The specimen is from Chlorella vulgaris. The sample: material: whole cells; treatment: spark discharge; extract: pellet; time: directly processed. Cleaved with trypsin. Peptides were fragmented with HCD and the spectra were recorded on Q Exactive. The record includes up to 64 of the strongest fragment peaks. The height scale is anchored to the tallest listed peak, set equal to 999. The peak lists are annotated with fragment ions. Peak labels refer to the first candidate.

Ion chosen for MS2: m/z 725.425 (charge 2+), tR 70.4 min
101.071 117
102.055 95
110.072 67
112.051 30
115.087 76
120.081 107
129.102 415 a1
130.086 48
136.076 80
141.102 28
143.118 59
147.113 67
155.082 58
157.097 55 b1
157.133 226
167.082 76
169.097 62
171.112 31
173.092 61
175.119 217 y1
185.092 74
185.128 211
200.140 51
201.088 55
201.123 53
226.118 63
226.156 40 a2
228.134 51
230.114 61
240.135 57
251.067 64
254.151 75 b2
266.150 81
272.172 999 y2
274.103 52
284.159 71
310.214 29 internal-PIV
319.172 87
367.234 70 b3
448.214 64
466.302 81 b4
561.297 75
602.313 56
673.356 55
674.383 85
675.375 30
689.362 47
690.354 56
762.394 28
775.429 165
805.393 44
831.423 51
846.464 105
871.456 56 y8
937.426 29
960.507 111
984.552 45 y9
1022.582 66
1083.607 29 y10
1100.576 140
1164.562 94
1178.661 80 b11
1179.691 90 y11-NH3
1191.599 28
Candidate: (cam)-VPIVLSTAKPDPR - more likely than not
Measured neutral mass: 1448.835 Da